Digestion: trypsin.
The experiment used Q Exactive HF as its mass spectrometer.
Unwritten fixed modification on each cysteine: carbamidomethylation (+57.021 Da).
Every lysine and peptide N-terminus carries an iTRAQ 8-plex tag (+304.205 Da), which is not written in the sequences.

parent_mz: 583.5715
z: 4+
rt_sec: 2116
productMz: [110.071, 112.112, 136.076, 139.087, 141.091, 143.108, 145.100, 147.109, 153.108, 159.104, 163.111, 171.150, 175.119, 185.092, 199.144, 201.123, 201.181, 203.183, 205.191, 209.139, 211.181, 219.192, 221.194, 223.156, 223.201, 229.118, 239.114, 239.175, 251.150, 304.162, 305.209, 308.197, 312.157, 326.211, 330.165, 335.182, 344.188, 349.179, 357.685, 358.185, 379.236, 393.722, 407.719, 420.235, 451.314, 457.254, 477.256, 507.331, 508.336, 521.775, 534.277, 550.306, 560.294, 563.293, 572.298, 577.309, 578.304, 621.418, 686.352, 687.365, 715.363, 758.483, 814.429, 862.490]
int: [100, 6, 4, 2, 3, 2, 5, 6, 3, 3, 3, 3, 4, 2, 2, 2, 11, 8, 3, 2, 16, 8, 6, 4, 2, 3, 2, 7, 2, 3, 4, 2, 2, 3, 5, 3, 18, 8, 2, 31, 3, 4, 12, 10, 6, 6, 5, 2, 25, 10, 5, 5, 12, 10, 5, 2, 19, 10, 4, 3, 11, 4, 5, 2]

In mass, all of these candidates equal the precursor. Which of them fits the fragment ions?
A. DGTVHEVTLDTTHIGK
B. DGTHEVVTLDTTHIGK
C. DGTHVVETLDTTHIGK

Option C. Ion matches (b and y): 12 for A, 12 for B and 15 for C.

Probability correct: 0.99
Annotated peaks: 110.071 [imm(H)], 171.150 [internal-VV-CO], 199.144 [internal-VV], 201.123 [internal-VE-CO], 223.156 [internal-HI-CO], 229.118 [internal-VE], 239.114 [internal-TH], 251.150 [internal-HI], 305.209 [tag ion], 330.165 [internal-VET], 349.179 [b4-H2O++], 358.185 [b4++], 407.719 [b5++], 420.235 [b1], 451.314 [y1], 457.254 [b6++], 477.256 [b2], 508.336 [y2], 521.775 [b7++], 550.306 [a3], 560.294 [b3-H2O], 563.293 [b8-H2O++], 572.298 [b8++], 578.304 [b3], 621.418 [y3], 686.352 [b10++], 687.365 [a4], 715.363 [b4], 758.483 [y4], 814.429 [b5]